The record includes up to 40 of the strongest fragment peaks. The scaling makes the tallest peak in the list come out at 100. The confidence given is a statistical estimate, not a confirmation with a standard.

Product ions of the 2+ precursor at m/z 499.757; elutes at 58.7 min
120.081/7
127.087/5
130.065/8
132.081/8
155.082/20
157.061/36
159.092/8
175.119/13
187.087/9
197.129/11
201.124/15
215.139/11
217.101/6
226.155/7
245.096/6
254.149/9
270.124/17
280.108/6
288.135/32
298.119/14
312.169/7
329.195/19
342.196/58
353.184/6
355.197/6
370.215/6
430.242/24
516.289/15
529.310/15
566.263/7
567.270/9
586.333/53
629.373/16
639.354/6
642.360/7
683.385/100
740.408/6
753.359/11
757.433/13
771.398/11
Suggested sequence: EWPGVTPGR
Estimated probability: 0.99
Modifications: none; Formula: C45H67N13O13; Theoretical neutral mass: 997.4981 Da; Share of listed intensity explained: 62%; Bonds covered: 6 of 8; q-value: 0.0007; Observed mass: 997.499 Da; Stretches of unproven order: E1-W2, P7-G8
Ion assignments: 127.087 is int. PG-CO; 155.082 is int. PG; 159.092 is W immonium; 175.119 is y1; 201.124 is int. VT; 254.149 is int. PGV; 288.135 is a2; 298.119 is b2-H2O; 312.169 is y3-NH3; 329.195 is y3; 342.196 is y7^2; 355.197 is int. PGVT; 430.242 is y4; 529.310 is y5; 586.333 is y6; 683.385 is y7

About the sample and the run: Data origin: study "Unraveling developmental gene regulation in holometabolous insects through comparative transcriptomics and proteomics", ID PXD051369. The biological source of the sample is Bombyx mori. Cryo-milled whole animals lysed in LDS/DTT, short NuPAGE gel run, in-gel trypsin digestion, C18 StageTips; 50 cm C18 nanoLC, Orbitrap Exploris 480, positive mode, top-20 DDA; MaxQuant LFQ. The sample: material: whole animal; time: pupa, day 3 post-pupation; stage: pupa. Digested with trypsin. Fragment spectra were generated by HCD and measured on Orbitrap Exploris 480.